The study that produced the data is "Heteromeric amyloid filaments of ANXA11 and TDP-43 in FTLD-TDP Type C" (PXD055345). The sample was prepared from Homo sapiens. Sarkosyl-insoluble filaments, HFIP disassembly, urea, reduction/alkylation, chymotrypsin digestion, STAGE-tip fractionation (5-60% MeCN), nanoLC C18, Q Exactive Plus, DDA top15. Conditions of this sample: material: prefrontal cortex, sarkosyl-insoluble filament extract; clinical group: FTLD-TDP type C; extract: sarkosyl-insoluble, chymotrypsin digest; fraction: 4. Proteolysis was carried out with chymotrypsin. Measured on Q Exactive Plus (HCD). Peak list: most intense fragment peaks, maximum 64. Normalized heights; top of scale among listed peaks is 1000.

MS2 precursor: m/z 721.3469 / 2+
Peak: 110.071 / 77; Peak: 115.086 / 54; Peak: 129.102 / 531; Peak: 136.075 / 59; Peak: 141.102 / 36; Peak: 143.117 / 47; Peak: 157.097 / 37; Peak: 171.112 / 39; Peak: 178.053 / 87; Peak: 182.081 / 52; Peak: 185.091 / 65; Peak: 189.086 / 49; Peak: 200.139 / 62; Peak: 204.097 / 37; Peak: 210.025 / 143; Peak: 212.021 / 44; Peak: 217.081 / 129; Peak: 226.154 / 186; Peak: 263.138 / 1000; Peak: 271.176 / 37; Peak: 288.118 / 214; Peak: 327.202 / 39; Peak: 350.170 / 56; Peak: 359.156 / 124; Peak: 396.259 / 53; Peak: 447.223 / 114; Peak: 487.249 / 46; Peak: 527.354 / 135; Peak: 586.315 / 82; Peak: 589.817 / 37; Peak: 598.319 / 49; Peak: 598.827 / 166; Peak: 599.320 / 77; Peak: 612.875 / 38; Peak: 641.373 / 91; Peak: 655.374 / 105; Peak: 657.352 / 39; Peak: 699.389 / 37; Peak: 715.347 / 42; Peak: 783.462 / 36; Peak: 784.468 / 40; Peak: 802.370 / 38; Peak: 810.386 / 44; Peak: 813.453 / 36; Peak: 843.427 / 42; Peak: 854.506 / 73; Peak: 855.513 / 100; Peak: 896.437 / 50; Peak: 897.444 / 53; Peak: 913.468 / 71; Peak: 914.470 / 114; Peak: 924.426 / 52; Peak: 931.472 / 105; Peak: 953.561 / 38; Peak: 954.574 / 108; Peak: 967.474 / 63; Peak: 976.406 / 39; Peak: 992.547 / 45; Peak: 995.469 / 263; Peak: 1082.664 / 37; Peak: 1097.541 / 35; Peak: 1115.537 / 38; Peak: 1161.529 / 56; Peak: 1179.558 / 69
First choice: VLGHM(+15.99)QQGGAPSPF (0.90)
Modified residues: oxidation on M5
Monoisotopic mass: 1440.6820 Da
Taxon: Homo sapiens
Neutral mass: 1440.679 Da
Order taken from the database: V1-Q7, P13-F14
Ion assignments: y2 (263.14) | b10 (995.47) | y4 (447.22) | b10-CH4SO (931.47) | H immonium (110.07) | b12 (1179.56) | a10 (967.47) | y3 (350.17) | a9 isotope (897.44) | b9 (924.43) | a9 (896.44) | b7 (810.39)